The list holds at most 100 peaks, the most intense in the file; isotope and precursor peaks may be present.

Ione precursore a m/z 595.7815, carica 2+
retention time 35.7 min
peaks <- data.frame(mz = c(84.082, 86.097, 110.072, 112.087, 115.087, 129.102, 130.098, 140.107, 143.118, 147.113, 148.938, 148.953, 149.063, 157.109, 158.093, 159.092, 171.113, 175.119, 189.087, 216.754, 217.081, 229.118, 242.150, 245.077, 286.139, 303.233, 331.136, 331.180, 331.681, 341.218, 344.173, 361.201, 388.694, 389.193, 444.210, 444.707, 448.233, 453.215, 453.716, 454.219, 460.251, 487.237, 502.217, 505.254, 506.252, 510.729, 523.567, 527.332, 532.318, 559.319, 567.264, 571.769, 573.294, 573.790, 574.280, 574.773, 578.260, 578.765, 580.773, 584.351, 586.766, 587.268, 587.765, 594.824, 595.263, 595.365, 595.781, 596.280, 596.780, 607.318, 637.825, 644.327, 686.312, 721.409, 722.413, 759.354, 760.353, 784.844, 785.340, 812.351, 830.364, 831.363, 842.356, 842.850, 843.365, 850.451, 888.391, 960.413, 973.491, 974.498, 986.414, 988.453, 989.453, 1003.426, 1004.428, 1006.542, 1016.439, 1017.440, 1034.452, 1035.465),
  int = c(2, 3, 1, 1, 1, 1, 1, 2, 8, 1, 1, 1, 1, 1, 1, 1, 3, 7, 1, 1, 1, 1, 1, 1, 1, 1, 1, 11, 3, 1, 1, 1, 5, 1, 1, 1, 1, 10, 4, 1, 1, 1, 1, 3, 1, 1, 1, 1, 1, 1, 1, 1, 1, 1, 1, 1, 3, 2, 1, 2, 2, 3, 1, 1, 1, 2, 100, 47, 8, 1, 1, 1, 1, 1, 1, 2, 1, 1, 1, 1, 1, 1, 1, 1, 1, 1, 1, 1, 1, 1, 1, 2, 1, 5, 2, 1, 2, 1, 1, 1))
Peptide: GLDEDRGSWR
Reliability: near certain, 99%
PTMs: none; Chemical formula: C49H75N17O18; Precursor mass error: +0.7 ppm; Intensity explained: 85%; Bond coverage: 9 of 9; Source protein: Eukaryotic translation initiation factor 3 subunit A (EIF3A, Q14152); Location: 1021-1030; Protein's organism: Homo sapiens; Neutral mass: 1189.548 Da; Order not shown by the fragments: none
What each peak is: immonium L/I (86.10); immonium R-NH3 (112.09); a2 (143.12); y1-H2O (157.11); y1-NH3 (158.09); immonium W (159.09); b2 (171.11); y1 (175.12); int(DE-CO) (217.08); int(LD) (229.12); int(DE) (245.08); b3 (286.14); y5++ (331.18); y5++ isotope (331.68); y2-NH3 (344.17); y2 (361.20); y6++ (388.69); y6++ isotope (389.19); y7-H2O++ (444.21); y3 (448.23); y7++ (453.22); y7++ isotope (453.72); y7++ 2nd isotope (454.22); y4-H2O (487.24); y8-NH3++ (502.22); y4 (505.25); y4 isotope (506.25); y8++ (510.73); y9++ (567.26); precursor-NH3++ (587.27); precursor-NH3++ isotope (587.77); precursor++ (595.78); precursor++ isotope (596.28); precursor++ 2nd isotope (596.78); y5-NH3 (644.33); b6 (686.31); y6-NH3 (759.35); y6-NH3 isotope (760.35); b8-H2O (812.35); b8 (830.36); b8 isotope (831.36); y7-NH3 (888.39); a9 (988.45); a9 isotope (989.45); y8-NH3 (1003.43); y8-NH3 isotope (1004.43); b9 (1016.44); b9 isotope (1017.44)

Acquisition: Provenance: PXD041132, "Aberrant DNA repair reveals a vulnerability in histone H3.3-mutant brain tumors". Sample source (organism): Homo sapiens. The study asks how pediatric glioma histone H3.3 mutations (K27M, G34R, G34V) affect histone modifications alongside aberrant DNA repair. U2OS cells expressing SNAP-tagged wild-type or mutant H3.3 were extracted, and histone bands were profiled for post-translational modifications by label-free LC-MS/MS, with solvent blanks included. Sample details: strain: U2OS; material: cells (histone gel bands from total extract). The protein sample was treated with trypsin for digestion. Data were collected with HCD fragmentation on Q Exactive HF.